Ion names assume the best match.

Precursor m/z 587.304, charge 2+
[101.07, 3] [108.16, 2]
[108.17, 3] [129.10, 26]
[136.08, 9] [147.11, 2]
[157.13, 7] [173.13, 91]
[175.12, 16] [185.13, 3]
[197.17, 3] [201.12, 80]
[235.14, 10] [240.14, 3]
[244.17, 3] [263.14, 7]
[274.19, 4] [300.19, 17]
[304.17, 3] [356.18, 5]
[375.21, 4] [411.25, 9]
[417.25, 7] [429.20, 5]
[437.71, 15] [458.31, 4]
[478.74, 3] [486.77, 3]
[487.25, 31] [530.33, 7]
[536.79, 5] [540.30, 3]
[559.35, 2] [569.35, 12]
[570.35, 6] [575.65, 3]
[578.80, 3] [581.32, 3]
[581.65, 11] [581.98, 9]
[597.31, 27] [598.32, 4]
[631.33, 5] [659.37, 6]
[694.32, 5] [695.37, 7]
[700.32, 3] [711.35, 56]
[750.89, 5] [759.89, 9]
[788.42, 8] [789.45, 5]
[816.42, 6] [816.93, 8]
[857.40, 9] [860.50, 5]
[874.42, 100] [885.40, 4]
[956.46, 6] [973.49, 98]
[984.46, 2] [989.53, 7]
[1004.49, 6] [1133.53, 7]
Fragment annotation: y7 at 874.42, y8 at 973.49, a2 at 173.13, b2 at 201.12, y6 at 711.35, y8^2 at 487.25, y5 at 597.31, b3 at 300.19, y1 at 175.12, y7^2 at 437.71, int(VY-CO) at 235.14, y7-NH3 at 857.40, y3 at 411.25, Y immonium at 136.08, int(VY) at 263.14, y8-NH3 at 956.46, y9^2 at 536.79, y6^2 at 356.18, y2 at 274.19, y4 at 540.30
Peptide candidates:
#1 TVVYNGEHVR (prob. 99%)
PTMs: none; Molecular formula: C51H80N16O16; Matched intensity: 71%; Bond coverage: 9 of 9; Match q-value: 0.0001; Source protein: 3-phosphoshikimate 1-carboxyvinyltransferase (aroA, Q6LXY8); Residues: 327-336
Another precursor seems to contribute: KIEKKESEEELIER [z=3] - y3 at 417.25, y4 at 530.33, y5 at 659.37, y6 at 788.42, y8 at 1004.49, y9 at 1133.53

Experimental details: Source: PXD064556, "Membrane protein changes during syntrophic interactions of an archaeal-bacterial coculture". The study covers Nitratidesulfovibrio vulgaris str. Hildenborough and Methanococcus maripaludis S2. Recorded for this sample: treatment: monoculture; material: whole cells; medium: CCMA medium, anaerobic, 37 °C; time: stationary phase. Proteins were cut into peptides with trypsin. For these measurements the instrument was Orbitrap Exploris 480 and fragmentation was done by HCD.